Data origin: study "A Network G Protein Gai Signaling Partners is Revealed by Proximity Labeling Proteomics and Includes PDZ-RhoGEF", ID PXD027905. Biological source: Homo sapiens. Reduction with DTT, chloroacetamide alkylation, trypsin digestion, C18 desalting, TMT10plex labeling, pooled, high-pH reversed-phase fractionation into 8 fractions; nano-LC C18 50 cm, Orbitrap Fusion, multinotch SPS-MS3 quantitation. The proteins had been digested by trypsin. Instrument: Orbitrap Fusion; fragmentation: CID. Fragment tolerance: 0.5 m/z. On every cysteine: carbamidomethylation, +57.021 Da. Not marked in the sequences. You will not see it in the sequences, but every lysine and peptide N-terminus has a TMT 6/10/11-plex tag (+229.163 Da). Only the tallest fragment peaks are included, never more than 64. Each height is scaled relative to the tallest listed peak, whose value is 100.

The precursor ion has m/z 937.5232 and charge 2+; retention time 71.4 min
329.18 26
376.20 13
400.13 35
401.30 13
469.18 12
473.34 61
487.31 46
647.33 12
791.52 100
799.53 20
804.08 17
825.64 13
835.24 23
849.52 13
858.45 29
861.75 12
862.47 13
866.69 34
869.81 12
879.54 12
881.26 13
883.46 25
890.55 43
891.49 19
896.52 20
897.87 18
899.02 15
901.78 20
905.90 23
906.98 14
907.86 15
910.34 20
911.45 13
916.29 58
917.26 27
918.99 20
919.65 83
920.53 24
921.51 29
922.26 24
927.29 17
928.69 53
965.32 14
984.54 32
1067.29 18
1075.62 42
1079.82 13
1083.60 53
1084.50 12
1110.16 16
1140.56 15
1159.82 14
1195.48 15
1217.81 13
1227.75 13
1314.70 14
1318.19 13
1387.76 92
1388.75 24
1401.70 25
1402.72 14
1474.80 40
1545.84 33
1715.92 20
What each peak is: y1+ (376.20); y2+ (473.34); y4+ (647.33); y6+ (791.52); y7+ (890.55); y9+ (1075.62); y12+ (1387.76); y13+ (1474.80); y14+ (1545.84); b1+ (329.18); b2+ (400.13); b3+ (487.31); b6+ (799.53); b8+ (984.54); b9+ (1083.60); b10+ (1140.56); b11+ (1227.75); b12+ (1314.70); b13+ (1401.70); p-H2O++ (928.69); b2+ M+1 (401.30); y7+ M+1 (891.49); b9+ M+1 (1084.50); y12+ M+1 (1388.75); b13+ M+1 (1402.72)
Call: VASPSQGQVGSSSPK, 99%
Calculated mass: 1873.0311 Da
Precursor mass error: +0.4 ppm
Intensity explained: 51%
Bond coverage: 11 of 14
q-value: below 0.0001